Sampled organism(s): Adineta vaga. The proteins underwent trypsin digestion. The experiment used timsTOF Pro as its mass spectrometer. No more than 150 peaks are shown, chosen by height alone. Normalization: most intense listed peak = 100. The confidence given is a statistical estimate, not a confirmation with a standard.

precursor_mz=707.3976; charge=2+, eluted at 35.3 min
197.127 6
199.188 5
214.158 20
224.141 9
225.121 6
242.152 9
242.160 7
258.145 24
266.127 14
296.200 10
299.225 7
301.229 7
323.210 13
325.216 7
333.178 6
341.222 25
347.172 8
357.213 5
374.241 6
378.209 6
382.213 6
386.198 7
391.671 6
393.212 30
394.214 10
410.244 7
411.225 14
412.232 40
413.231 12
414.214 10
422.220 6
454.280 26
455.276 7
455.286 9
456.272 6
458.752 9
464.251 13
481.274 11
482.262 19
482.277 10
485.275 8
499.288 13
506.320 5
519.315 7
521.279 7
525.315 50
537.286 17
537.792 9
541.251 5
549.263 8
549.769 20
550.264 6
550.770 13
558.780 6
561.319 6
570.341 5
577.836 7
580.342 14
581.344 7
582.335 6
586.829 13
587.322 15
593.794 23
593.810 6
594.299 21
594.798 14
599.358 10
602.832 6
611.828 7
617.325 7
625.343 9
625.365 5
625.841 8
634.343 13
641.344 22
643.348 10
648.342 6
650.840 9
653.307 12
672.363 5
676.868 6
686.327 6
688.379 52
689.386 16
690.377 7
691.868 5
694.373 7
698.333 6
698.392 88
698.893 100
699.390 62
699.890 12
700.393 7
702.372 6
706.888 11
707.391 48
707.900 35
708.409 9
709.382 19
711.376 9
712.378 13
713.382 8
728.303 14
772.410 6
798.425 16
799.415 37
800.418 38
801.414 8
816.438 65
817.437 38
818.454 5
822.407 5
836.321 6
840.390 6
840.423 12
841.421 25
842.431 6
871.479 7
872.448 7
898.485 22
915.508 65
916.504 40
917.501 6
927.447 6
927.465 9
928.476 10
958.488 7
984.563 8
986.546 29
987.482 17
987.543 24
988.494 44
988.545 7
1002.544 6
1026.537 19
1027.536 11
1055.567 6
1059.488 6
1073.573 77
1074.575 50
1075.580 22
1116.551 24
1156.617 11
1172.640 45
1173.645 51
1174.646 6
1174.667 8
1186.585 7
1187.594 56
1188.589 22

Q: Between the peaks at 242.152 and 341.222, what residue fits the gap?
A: Spacing 99.070 -> valine (V), residue mass 99.068.

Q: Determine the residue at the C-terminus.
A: It is lysine (K).

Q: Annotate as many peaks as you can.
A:
412.23,y3
525.32,y4
688.38,y5
816.44,y6
915.51,y7
986.55,y8
1073.57,y9
537.29,y9^2
1172.64,y10
586.83,y10^2
242.15,b2
341.22,b3
499.29,b5
634.34,b11^2
258.15,y2-NH3
799.42,y6-NH3
898.49,y7-NH3
1055.57,y9-H2O
224.14,b2-H2O
225.12,b2-NH3
323.21,b3-H2O
410.24,b4-H2O
411.23,b4-NH3
481.27,b5-H2O
482.26,b5-NH3
580.34,b6-H2O
709.38,b7-NH3
871.48,b8-H2O
872.45,b8-NH3
984.56,b9-H2O
561.32,b10-H2O^2
625.34,b11-H2O^2
214.16,a2
698.39,parent-H2O^2
698.89,parent-NH3^2
266.13,int(HQ)
357.21,int(VSAV)
414.21,int(YLH)
537.79,y9^2+i
581.34,b6-H2O+i
625.84,b11-H2O^2+i
689.39,y5+i
699.39,parent-NH3^2+i
699.89,parent-NH3^2+2i
700.39,parent-NH3^2+3i
800.42,y6-NH3+i
801.41,y6-NH3+2i
817.44,y6+i
916.50,y7+i
917.50,y7+2i
987.54,y8+i
988.55,y8+2i
1074.58,y9+i
1075.58,y9+2i
1173.65,y10+i
1174.65,y10+2i

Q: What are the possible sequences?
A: QIVSAVQYLHQK
Posterior probability: 99%

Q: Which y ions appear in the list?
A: y3, y4, y5, y6, y7, y8, y9 and y10.